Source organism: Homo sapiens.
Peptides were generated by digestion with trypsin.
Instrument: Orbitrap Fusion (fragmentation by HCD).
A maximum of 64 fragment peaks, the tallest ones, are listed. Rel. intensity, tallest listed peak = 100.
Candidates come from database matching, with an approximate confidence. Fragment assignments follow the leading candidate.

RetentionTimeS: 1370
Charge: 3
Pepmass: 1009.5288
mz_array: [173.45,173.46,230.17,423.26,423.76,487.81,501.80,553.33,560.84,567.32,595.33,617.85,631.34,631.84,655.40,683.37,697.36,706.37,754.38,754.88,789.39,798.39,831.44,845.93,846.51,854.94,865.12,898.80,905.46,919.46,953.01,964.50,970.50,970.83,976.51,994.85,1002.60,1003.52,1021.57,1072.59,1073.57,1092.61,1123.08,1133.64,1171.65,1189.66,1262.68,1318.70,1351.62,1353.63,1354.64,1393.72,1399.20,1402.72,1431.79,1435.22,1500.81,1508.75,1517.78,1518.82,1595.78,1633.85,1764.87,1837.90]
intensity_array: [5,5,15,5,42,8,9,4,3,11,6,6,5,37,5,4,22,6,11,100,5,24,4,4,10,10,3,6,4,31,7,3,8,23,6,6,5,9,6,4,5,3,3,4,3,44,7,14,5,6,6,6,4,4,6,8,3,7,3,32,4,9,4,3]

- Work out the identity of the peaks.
  1021.57 [y7]; 1092.61 [y8 +A]; 1189.66 [y9 +P]; 595.33 [y9++]; 1318.70 [y10 +E]; 1431.79 [y11 +I]; 1518.82 [y12 +S]; 1633.85 [y13 +N[Deamidated]]; 1764.87 [y14 +M]; 846.51 [b4]; 423.76 [b4++]; 1002.60 [b6 +GV]; 501.80 [b6++]; 1133.64 [b7 +M]; 567.32 [b7++]; 1262.68 [b8 +E]; 631.84 [b8++]; 1393.72 [b9 +M]; 697.36 [b9++]; 1508.75 [b10 +N[Deamidated]]; 754.88 [b10++]; 1595.78 [b11 +S]; 798.39 [b11++]; 854.94 [b12++ +I]; 1837.90 [b13 +E]; 919.46 [b13++]; 1171.65 [y9-H2O]; 1500.81 [y12-H2O]; 789.39 [b11-H2O++]; 845.93 [b12-H2O++]; 655.40 [EPAK[TMT6plex] internal]; 230.17 [intact tag]

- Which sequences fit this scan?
  [TMT6plex]-SGK[TMT6plex]DGVMEMN[Deamidated]SIEPAK[TMT6plex]ETTTNV, 0.99